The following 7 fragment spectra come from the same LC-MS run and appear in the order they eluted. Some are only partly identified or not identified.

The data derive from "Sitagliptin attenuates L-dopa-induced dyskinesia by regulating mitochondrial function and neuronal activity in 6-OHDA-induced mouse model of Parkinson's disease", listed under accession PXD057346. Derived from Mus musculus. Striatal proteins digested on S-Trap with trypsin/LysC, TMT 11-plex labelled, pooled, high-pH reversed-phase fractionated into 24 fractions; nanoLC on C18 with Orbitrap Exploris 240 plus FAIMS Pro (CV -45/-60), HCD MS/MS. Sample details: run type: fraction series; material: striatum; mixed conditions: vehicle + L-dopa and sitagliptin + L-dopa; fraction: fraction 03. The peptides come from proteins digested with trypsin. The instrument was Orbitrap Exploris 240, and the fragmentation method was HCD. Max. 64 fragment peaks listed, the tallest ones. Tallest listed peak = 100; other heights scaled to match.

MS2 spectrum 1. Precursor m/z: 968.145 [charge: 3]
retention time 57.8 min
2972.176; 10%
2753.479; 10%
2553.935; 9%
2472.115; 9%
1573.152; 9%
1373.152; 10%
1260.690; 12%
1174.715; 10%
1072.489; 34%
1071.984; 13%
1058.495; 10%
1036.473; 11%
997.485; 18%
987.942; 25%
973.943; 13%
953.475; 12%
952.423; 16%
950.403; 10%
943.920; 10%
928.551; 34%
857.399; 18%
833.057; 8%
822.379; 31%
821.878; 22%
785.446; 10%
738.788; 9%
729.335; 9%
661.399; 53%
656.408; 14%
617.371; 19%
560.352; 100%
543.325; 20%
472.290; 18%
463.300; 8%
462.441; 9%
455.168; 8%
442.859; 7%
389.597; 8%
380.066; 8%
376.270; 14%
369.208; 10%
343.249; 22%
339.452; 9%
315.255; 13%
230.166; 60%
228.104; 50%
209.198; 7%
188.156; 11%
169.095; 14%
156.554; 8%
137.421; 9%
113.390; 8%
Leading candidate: [+229.1629]-LEAIED[-18.0106]DSGRETDSSSAPAVTPSK[+229.1629]
Probability: 45%
Other contenders: [+229.1629]-LEAIEDD[-18.0106]SGRETDSSSAPAVTPSK[+229.1629] (prob. 45%)
Protein match: Ubiquitin carboxyl-terminal hydrolase 14 (Usp14, Q9JMA1)
Protein positions: 215-238
Protein's organism: Mus musculus
Ion assignments (first sequence): 376.270 y1+; 463.300 y2+; 560.352 y3+; 661.399 y4+; 928.551 y7+; 1260.690 y11+; 953.475 y17++; 343.249 b1+; 472.290 b2+; 543.325 b3+; 656.408 b4+; 785.446 b5+; 997.485 b7+; 821.878 b13++; 952.423 b16++; 987.942 b17++; 1036.473 b18++; 1071.984 b19++; 943.920 b16-NH3++; 315.255 a1+; 169.095 int AP; 369.208 int PAVT; 455.168 int IED[-18.0106]D; 230.166 tag ion; 822.379 b13++ iso1

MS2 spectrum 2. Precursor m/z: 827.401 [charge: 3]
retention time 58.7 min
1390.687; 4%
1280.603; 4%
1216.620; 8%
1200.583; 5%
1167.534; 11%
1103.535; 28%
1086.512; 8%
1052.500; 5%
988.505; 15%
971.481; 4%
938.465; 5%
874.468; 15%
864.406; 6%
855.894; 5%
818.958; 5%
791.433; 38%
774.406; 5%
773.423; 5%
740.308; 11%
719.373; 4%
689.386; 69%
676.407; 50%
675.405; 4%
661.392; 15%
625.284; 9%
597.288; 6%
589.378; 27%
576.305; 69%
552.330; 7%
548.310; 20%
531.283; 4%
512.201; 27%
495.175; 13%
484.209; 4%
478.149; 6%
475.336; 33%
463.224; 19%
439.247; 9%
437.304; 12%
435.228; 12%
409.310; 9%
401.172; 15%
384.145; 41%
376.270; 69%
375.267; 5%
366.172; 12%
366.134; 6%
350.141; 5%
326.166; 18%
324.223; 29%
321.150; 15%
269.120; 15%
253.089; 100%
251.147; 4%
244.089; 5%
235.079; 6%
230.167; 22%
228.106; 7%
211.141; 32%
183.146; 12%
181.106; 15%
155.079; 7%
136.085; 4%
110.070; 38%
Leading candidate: HDPLLIPGNDQIDNM[+15.9949]DSNVK[+229.1629]
Probability: 99%
Protein match: Calcium-activated potassium channel subunit alpha-1 (Kcnma1, Q08460)
Protein positions: 734-753
Protein's organism: Mus musculus
Ion assignments: 376.270 y1+; 475.336 y2+; 589.378 y3+; 676.407 y4+; 791.433 y5+; 938.465 y6+; 1052.500 y7+; 1167.534 y8+; 253.089 b2+; 350.141 b3+; 463.224 b4+; 576.305 b5+; 689.386 b6+; 1200.583 b11+; 773.423 y5-H2O+; 774.406 y5-NH3+; 874.468 y6-CH4SO+; 988.505 y7-CH4SO+; 1103.535 y8-CH4SO+; 1216.620 y9-CH4SO+; 235.079 b2-H2O+; 435.228 a4+; 548.310 a5+; 661.392 a6+; 155.079 int PG; 183.146 int PL-CO; 211.141 int PL; 244.089 int DQ; 269.120 int PGN; 324.223 int PLL; 326.166 int DPL; 384.145 int PGND; 437.304 int PLLI; 439.247 int DPLL; 512.201 int PGNDQ; 625.284 int PGNDQI; 110.070 H immonium; 230.167 tag ion

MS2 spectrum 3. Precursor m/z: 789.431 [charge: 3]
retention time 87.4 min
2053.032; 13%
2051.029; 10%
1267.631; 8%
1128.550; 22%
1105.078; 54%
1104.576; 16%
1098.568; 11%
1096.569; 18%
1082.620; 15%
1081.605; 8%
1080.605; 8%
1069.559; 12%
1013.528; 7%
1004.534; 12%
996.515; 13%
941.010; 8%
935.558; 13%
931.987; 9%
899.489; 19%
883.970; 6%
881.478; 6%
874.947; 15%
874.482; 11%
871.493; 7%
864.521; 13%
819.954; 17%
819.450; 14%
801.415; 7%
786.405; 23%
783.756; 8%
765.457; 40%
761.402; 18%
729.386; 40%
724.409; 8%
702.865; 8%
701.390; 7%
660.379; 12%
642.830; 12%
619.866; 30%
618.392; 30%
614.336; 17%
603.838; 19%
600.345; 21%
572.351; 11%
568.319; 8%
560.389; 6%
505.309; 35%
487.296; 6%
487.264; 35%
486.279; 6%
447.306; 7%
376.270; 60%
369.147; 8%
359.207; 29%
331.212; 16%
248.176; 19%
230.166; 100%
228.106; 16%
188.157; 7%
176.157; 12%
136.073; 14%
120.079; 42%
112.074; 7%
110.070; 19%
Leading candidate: [+229.1629]-EQLQ[+0.9840]GLNDRFAVFIEK[+229.1629]
Probability: 99%
Protein match: Alpha-internexin (Ina, P46660)
Protein positions: 96-111
Protein's organism: Mus musculus
Ion assignments: 376.270 y1+; 505.309 y2+; 618.392 y3+; 765.457 y4+; 864.521 y5+; 935.558 y6+; 1082.620 y7+; 619.866 y8++; 819.450 y12++; 883.970 y13++; 1004.534 y15++; 359.207 b1+; 487.264 b2+; 600.345 b3+; 729.386 b4+; 786.405 b5+; 899.489 b6+; 1013.528 b7+; 1128.550 b8+; 642.830 b9++; 801.415 b12++; 874.947 b13++; 487.296 y2-H2O+; 881.478 b6-H2O+; 1267.631 b9-NH3+; 331.212 a1+; 572.351 a3+; 701.390 a4+; 871.493 a6+; 783.756 prec-NH3+++; 120.079 F immonium; 230.166 tag ion; 819.954 y12++ iso1

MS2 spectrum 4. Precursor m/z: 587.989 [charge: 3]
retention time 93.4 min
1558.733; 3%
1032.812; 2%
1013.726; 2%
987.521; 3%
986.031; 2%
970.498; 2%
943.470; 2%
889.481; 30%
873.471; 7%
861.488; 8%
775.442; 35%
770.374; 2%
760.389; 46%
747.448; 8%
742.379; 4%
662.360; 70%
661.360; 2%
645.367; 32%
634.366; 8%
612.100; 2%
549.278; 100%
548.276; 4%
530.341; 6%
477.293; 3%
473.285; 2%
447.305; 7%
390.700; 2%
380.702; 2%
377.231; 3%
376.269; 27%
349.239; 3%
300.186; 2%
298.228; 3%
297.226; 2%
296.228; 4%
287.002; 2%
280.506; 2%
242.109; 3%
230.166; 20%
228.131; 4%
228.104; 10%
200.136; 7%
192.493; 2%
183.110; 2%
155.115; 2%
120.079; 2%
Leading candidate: [+229.1629]-FGDLLNIDDT[-18.0106]AK[+229.1629]
Probability: 85%
Protein match: Sorbin and SH3 domain-containing protein 1 (Sorbs1, Q62417)
Protein positions: 1033-1044
Protein's organism: Mus musculus
Ion assignments: 376.269 y1+; 447.305 y2+; 530.341 y3+; 645.367 y4+; 760.389 y5+; 380.702 y5++; 873.471 y6+; 987.521 y7+; 377.231 b1+; 549.278 b3+; 662.360 b4+; 775.442 b5+; 889.481 b6+; 742.379 y5-H2O+; 349.239 a1+; 634.366 a4+; 747.448 a5+; 861.488 a6+; 200.136 int LN-CO; 228.131 int LN; 120.079 F immonium; 230.166 tag ion

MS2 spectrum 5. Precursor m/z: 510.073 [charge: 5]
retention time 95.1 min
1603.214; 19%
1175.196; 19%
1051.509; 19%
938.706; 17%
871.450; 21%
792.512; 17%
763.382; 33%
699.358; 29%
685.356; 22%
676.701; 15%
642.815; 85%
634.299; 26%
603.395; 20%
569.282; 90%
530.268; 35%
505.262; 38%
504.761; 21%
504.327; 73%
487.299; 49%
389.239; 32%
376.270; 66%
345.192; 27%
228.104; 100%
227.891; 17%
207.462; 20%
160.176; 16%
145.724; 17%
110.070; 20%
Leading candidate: [+229.1629]-N[+0.9840]GQVELHEFLQLM[+15.9949]SAVQK[+229.1629]
Probability: 99%
Protein match: Glycerol-3-phosphate dehydrogenase, mitochondrial (Gpd2, Q64521)
Protein positions: 676-693
Protein's organism: Mus musculus
Ion assignments: 376.270 y1+; 504.327 y2+; 603.395 y3+; 345.192 b1+; 530.268 b3+; 504.761 b7++; 569.282 b8++; 642.815 b9++; 699.358 b10++; 763.382 b11++; 487.299 y2-NH3+; 634.299 b9-NH3++; 110.070 H immonium

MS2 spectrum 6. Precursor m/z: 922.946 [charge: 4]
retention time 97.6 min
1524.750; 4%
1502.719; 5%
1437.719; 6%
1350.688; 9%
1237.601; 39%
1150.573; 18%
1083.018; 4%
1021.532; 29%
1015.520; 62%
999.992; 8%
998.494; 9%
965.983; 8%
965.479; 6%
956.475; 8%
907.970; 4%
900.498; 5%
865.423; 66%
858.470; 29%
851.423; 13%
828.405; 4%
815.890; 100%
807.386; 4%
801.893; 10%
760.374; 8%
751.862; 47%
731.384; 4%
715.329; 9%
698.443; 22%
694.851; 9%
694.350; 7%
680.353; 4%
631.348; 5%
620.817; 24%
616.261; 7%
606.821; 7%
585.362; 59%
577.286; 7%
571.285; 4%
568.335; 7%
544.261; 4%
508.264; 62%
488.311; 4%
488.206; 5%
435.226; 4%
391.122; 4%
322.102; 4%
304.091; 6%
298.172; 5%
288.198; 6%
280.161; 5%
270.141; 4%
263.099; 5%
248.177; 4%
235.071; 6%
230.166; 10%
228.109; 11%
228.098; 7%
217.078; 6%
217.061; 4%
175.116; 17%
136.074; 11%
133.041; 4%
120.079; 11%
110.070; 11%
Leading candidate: [+229.1629]-SLQRGEDPQFDQVISSM[+15.9949]SSLSEYC[+57.0215]LPSILR as its M+1 isotope
Probability: 99%
Protein match: Protein furry homolog (Fry, E9Q8I9)
Protein positions: 97-126
Protein's organism: Mus musculus
Ion assignments: 175.116 y1+; 288.198 y2+; 488.311 y4+; 585.362 y5+; 698.443 y6+; 858.470 y7+; 1021.532 y8+; 1150.573 y9+; 1237.601 y10+; 1350.688 y11+; 1437.719 y12+; 1524.750 y13+; 900.498 b6+; 1015.520 b7+; 508.264 b7++; 620.817 b9++; 694.350 b10++; 1502.719 b11+; 751.862 b11++; 815.890 b12++; 865.423 b13++; 965.479 b15++; 568.335 y5-NH3+; 998.494 b7-NH3+; 956.475 b15-H2O++; 999.992 b16-H2O++; 217.061 int SM[+15.9949]-H2O; 217.078 int SE; 235.071 int SM[+15.9949]; 263.099 int FD; 280.161 int LPS-H2O; 298.172 int LPS; 304.091 int SSM[+15.9949]-H2O; 322.102 int SSM[+15.9949]; 488.206 int DPQF; 616.261 int PQFDQ; 715.329 int PQFDQV; 120.079 F immonium; 133.041 C(cam) immonium; 136.074 Y immonium; 230.166 tag ion; 694.851 b10++ iso1; 965.983 b15++ iso1

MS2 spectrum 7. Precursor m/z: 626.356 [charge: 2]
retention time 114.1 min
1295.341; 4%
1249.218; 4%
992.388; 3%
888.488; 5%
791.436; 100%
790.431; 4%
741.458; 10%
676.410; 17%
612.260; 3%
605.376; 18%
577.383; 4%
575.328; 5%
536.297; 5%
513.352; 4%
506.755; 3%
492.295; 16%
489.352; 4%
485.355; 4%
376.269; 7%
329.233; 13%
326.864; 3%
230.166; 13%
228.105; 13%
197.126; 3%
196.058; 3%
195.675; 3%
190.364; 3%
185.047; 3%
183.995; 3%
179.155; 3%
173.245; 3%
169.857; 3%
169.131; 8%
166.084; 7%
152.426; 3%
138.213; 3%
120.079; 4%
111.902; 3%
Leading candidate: [+229.1629]-VYLADPVVF
Probability: 99%
Protein match: Adhesion G protein-coupled receptor L3 (Adgrl3, Q80TS3)
Protein positions: 862-870
Protein's organism: Mus musculus
Ion assignments: 166.084 y1+; 329.233 b1+; 492.295 b2+; 605.376 b3+; 676.410 b4+; 791.436 b5+; 888.488 b6+; 577.383 a3+; 169.131 int PV-CO; 197.126 int PV; 120.079 F immonium; 230.166 tag ion